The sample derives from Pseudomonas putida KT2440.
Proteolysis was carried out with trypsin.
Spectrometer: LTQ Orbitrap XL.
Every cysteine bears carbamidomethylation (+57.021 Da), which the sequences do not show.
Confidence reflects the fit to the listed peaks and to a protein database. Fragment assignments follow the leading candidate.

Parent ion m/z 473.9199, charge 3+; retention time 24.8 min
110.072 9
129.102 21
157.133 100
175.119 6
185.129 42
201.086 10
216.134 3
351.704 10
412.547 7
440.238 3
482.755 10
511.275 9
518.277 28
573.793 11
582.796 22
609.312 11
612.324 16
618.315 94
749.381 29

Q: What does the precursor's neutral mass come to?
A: With 1.00728 as the proton mass, (m/z − 1.00728) × 3 = 1418.738 Da.

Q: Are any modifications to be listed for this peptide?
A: No modification to report.

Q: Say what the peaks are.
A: 110.07 imm H | 157.13 a2 | 175.12 y1 | 185.13 b2 | 201.09 AE internal | 216.13 SK internal | 412.55 y12+++ | 440.24 y4 | 482.76 y9++ | 511.28 y5 | 518.28 y10++ | 573.79 y11-H2O++ | 582.80 y11++ | 609.31 y12-H2O++ | 612.32 y6 | 618.32 y12++ | 749.38 y7

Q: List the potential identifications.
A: ALAEASKHTAHGAR, 0.99